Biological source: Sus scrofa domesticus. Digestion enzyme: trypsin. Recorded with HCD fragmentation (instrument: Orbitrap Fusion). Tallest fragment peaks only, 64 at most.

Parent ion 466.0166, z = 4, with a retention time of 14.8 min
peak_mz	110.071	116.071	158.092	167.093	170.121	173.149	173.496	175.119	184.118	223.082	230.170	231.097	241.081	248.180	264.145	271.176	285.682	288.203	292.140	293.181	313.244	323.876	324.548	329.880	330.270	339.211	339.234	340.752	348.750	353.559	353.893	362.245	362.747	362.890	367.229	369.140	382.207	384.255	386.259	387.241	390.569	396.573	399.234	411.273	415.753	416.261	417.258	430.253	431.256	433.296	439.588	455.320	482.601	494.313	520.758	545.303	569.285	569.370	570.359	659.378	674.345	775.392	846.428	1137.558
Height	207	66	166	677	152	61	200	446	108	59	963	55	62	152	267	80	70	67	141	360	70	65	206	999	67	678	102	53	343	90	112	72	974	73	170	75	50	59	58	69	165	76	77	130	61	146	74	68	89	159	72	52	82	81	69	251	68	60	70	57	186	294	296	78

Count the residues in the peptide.
Length: 11 residues.

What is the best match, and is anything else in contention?
[+229.1629]-HK[+229.1629]PH[+57.0215]ATEEQLR
Reliability: fairly confident, 90%

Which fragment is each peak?
H immonium (110.071); y1-NH3 (158.092); y1 (175.119); b1^2 (184.118); tag ion (230.170); int(TE) (231.097); int(PH[+57.0215]-CO) (264.145); y2-NH3 (271.176); y2 (288.203); int(PH[+57.0215]) (292.140); b4^3 (339.211); a1 (339.234); b2^2 (362.747); b5^3 (362.890); b1 (367.229); b6^3 (396.573); y3-NH3 (399.234); b3^2 (411.273); y3 (416.261); b7^3 (439.588); int(K[+229.1629]P) (455.320); b8^3 (482.601); y8^2 (520.758); y4 (545.303); y9^2 (569.285); y5 (674.345); y6 (775.392); y7 (846.428); y9 (1137.558)

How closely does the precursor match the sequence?
We calculate m/z 466.0166, so the error is +0.1 ppm.